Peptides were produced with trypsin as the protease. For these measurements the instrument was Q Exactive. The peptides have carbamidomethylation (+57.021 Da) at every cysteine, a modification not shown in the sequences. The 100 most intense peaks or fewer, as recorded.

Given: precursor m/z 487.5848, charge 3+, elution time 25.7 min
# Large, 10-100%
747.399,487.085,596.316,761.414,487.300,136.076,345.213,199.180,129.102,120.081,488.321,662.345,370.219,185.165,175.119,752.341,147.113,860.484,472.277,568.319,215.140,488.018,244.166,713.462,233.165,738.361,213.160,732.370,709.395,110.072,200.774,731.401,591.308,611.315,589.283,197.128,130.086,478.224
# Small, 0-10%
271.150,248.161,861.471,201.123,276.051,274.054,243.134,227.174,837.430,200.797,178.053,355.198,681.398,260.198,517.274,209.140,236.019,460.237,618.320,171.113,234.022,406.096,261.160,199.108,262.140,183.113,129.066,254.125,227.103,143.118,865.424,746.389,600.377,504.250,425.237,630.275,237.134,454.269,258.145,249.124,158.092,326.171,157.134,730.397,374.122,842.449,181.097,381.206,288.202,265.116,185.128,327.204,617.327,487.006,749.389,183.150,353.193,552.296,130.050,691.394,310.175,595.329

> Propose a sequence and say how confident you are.
1) NRVPELYEDPTK | secure

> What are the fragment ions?
129.102 = y1-H2O+; 130.086 = y1-NH3+; 136.076 = imm(Y); 147.113 = y1+; 248.161 = y2+; 254.125 = b2-NH3+; 271.150 = b2+; 326.171 = int VPE; 327.204 = y3-H2O+; 345.213 = y3+; 353.193 = b3-NH3+; 355.198 = b6++; 370.219 = b3+; 460.237 = y4+; 568.319 = a5+; 589.283 = y5+; 596.316 = b5+; 681.398 = a6+; 691.394 = b6-H2O+; 709.395 = b6+; 752.341 = y6+; 865.424 = y7+

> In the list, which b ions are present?
b2, b3, b5 and b6.

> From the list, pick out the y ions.
y1, y2, y3, y4, y5, y6 and y7.